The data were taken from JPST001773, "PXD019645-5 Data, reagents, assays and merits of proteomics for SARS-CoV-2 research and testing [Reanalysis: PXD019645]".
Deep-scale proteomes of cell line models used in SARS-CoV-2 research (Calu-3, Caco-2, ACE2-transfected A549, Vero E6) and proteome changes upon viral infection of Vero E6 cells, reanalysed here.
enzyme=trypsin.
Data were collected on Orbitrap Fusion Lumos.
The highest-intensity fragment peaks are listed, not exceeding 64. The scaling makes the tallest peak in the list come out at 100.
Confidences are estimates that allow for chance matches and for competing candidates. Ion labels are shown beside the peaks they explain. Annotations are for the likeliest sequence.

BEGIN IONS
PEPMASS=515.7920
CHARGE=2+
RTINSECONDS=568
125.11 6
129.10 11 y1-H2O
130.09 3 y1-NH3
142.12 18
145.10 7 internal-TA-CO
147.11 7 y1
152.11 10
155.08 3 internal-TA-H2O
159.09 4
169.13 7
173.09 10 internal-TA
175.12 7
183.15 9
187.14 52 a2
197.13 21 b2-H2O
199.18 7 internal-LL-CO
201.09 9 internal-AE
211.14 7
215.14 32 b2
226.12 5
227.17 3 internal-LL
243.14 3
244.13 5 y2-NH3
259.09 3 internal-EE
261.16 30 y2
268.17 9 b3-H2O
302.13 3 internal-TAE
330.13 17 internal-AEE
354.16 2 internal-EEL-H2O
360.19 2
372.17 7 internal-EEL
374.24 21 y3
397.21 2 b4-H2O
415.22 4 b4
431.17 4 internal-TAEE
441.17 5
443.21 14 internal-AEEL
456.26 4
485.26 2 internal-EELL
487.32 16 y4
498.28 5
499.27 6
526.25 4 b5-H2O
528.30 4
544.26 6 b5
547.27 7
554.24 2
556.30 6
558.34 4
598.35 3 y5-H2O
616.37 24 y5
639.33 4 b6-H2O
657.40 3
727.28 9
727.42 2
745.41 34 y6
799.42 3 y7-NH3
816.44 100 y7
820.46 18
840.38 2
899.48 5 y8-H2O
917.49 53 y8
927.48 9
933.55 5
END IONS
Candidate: LTAEELLNK (very high, 99%)
Theoretical neutral mass: 1029.5706 Da
Intensity explained: 76%
Bonds covered: 8 of 8
Observed mass: 1029.569 Da
Order not fixed by the main ion series: none